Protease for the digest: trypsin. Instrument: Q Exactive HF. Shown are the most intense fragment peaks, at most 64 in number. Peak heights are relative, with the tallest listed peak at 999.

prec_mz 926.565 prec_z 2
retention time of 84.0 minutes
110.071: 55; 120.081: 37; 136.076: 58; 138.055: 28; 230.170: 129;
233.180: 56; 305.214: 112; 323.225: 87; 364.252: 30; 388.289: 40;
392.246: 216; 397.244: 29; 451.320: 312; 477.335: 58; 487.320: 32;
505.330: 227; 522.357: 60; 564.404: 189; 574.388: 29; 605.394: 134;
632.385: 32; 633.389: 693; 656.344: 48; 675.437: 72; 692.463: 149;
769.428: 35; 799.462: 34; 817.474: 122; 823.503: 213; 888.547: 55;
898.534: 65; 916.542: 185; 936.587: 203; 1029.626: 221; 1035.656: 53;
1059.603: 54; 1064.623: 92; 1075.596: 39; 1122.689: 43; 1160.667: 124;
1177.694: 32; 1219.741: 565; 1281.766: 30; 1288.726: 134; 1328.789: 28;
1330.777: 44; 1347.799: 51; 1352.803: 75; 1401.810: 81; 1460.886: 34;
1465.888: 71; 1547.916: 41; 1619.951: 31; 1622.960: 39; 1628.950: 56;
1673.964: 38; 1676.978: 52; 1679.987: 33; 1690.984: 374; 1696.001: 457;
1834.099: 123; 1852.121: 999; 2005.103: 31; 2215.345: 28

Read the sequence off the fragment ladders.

Given a precursor m/z of 926.565 and a charge of 2+, the neutral mass equals 1851.115 Da.

y series read C-terminus first; origin at water plus a proton (19.018):
y1 451.320: +432.302 = K(+304.21)
y2 564.404: +113.084 = L/I
y3 692.463: +128.059 = Q
y4 823.503: +131.040 = M
y5 936.587: +113.084 = L/I
y6 1035.656: +99.069 = V
y7 1122.689: +87.033 = S
y8 1219.741: +97.052 = P
y9 1347.799: +128.058 = Q
y10 1460.886: +113.087 = L/I
Between the last y ion and the whole peptide (MH+): 391.24 = S with the terminal +304.21

For the b series, read from the N-terminus and start from a proton (1.007):
b1 392.246: +391.239 = S with the terminal +304.21
b2 505.330: +113.084 = L/I
b3 633.389: +128.059 = Q
b5 817.474: +184.085 = maybe P + S; order not shown
b6 916.542: +99.068 = V
b7 1029.626: +113.084 = L/I
b8 1160.667: +131.041 = M
b9 1288.726: +128.059 = Q
b10 1401.810: +113.084 = L/I
MH+ less water exceeds the last b ion by 432.30, corresponding to K(+304.21)

The matched peptide is (+304.21)-SLQPSVLMQLK(+304.21), calculated mass 1851.115 Da. These steps cannot tell L from I.

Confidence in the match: firm
Peak identities: 305.214 [cleaved tag], 364.252 [a1], 392.246 [b1], 397.244 [int. PSVL], 451.320 [y1], 477.335 [a2], 487.320 [b2-H2O], 505.330 [b2], 564.404 [y2], 605.394 [a3], 633.389 [b3], 656.344 [int. PSVLMQ], 675.437 [y3-NH3], 692.463 [y3], 799.462 [b5-H2O], 817.474 [b5], 823.503 [y4], 888.547 [a6], 898.534 [b6-H2O], 916.542 [b6], 936.587 [y5], 1029.626 [b7], 1035.656 [y6], 1122.689 [y7], 1160.667 [b8], 1219.741 [y8], 1288.726 [b9], 1330.777 [y9-NH3], 1347.799 [y9], 1401.810 [b10], 1460.886 [y10], 1852.121 [precursor]